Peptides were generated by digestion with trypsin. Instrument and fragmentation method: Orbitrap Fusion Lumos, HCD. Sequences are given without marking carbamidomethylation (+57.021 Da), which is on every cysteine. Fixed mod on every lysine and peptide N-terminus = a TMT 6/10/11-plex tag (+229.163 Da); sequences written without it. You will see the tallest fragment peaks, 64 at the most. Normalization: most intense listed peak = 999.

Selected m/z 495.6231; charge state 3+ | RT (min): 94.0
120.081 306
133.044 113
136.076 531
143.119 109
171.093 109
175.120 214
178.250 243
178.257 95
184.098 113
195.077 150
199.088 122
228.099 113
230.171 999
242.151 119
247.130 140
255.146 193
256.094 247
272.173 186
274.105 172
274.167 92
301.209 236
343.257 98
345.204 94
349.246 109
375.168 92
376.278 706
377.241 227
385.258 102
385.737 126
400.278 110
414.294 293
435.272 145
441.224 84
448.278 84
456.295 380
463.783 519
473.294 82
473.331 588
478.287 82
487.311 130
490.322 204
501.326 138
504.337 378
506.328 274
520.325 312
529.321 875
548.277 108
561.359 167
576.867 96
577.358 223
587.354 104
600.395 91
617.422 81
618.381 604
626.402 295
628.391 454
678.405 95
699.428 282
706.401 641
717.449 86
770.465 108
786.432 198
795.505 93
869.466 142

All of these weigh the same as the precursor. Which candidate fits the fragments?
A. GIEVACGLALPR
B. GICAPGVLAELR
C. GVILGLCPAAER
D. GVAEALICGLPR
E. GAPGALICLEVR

GIEVACGLALPR (A). b and y ions matched in the spectrum: 10 for A, 2 for B, 1 for C, 4 for D and 1 for E.

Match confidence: secure, 99%
What each peak is:
whole tag 230.171
b3 529.321
b4 628.391
y4 456.295
y6 626.402
b5 699.428
y1 175.120
y7 786.432
y2-NH3 255.146
y2 272.173
a3 501.326
int(GLA) 242.151
imm. C(cam) 133.044
b2 400.278
y3 385.258
a4 600.395
Looks chimeric with: AIYEYLQK (3+, m/z 495.96): y1 376.278, b2 414.294, y2 504.337, b3 577.358, y3 617.422, b4 706.401, b5 869.466